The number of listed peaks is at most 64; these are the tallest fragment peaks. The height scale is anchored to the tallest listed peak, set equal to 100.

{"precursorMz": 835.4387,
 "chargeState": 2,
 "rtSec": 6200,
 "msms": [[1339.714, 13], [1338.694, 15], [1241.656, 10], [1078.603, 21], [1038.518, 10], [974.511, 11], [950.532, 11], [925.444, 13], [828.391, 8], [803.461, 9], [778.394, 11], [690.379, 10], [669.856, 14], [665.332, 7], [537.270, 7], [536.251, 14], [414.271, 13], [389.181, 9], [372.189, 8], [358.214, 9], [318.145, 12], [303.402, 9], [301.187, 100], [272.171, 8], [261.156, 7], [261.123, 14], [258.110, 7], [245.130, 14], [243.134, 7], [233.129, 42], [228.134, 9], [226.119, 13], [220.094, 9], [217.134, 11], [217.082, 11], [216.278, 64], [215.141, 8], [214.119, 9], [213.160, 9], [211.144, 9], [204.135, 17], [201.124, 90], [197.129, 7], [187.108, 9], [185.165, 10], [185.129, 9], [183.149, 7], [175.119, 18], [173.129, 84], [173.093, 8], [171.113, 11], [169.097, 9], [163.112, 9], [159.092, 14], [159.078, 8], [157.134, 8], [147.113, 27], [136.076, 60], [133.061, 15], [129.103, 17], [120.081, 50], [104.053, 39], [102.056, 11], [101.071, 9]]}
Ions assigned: {"147.113": "y(1)", "204.135": "y(2)", "301.187": "y(3)", "414.271": "y(4)", "690.379": "y(6)", "803.461": "y(7)", "950.532": "y(8)", "1078.603": "y(10)", "1241.656": "y(11)", "1338.694": "y(12)", "669.856": "y(12)^2", "201.124": "b(2)", "129.103": "y(1)-H2O", "187.108": "y(2)-NH3", "173.129": "a(2)", "183.149": "int(LP-CO)", "211.144": "int(LP)", "215.141": "int(IE-CO)", "233.129": "int(PY-CO)", "243.134": "int(IE)", "245.130": "int(IM)", "261.123": "int(PY)", "318.145": "int(PYG)", "358.214": "int(FLP)", "389.181": "int(PYGA)", "536.251": "int(PYGAF)", "537.270": "int(FIEF)", "102.056": "immonium E", "104.053": "immonium M", "120.081": "immonium F", "136.076": "immonium Y"}
Rank 1: SIMPYGAFIEFLPGK
Conf.: very strong
Modifications: none
Precursor error: +2.6 ppm
Order taken from the database: S1-I2, G6-A7, E10-F11

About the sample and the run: Peptides were produced with trypsin as the protease. Ion dissociation was performed by HCD.